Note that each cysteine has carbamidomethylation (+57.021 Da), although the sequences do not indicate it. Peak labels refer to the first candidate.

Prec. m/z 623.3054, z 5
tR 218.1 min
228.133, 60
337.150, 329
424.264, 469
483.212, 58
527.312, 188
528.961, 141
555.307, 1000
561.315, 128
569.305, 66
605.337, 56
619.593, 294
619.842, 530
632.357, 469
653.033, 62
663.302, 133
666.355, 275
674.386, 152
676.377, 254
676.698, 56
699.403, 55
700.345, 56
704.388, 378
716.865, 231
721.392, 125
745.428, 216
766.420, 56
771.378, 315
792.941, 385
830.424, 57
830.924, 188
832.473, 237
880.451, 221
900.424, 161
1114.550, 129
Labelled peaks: 569.31 -> y5 | 700.35 -> y6 | 771.38 -> y7 | 900.42 -> y8 | 1114.55 -> y10 | 424.26 -> b4 | 555.31 -> b5 | 527.31 -> a5
First choice: RVPAMFGGPWDAHGQMFLTLEAMGVEHK
Match confidence: fairly confident, 90%
Modified residues: none; Elemental formula: C140H210N38O37S3; Precursor mass error: +0.8 ppm; Explained intensity: 32%; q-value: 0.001; Source protein: Thiol:disulfide interchange protein (dsbA, Q88RK2); Residues: 82-109; Observed mass: 3111.491 Da; Residues whose order the peaks leave open: R1-A4, F6-L18, T19-L20, G24-K28

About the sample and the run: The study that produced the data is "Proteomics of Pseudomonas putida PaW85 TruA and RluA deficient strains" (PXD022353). Source species: Pseudomonas putida KT2440. Sample conditions: strain: PaW85 (KT2440 isogenic); material: whole cells; genotype: wild type; medium: M9 glucose + casamino acids; time: mid-log phase. The protease here was trypsin. Tandem mass spectra were obtained on LTQ Orbitrap XL.